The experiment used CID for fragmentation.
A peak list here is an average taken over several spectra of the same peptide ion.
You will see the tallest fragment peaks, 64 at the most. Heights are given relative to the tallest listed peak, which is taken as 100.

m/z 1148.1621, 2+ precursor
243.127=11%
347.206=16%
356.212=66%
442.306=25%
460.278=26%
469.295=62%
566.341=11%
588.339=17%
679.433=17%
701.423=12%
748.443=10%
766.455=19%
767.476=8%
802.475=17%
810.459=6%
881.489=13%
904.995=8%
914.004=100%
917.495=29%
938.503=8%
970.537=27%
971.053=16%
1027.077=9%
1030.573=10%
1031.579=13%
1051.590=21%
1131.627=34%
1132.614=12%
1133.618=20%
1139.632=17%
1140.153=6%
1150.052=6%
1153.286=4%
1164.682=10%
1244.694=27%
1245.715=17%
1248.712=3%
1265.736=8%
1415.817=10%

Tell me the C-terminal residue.
The residue is arginine (R).

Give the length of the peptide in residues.
It contains 21 residues.

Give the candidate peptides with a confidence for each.
LELLPLSDGIITLDTLQITAR
Confidence in the match: 99%

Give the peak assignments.
243.13 (b2), 347.21 (y3), 356.21 (b3), 460.28 (y4), 469.30 (b4), 566.34 (b5), 588.34 (y5), 679.43 (b6), 701.42 (y6), 748.44 (b7-H2O), 766.46 (b7), 802.48 (y7), 881.49 (b8), 905.00 (y17-H2O 2+), 914.00 (y17 2+), 917.50 (y8), 938.50 (b9), 970.54 (y18 2+), 971.05 (y18 2+ M+1), 1027.08 (y19 2+), 1030.57 (y9), 1051.59 (b10), 1131.63 (y10), 1132.61 (y10 M+1), 1139.63 (precursor-NH3 2+), 1164.68 (b11), 1244.69 (y11), 1245.72 (y11 M+1), 1265.74 (b12)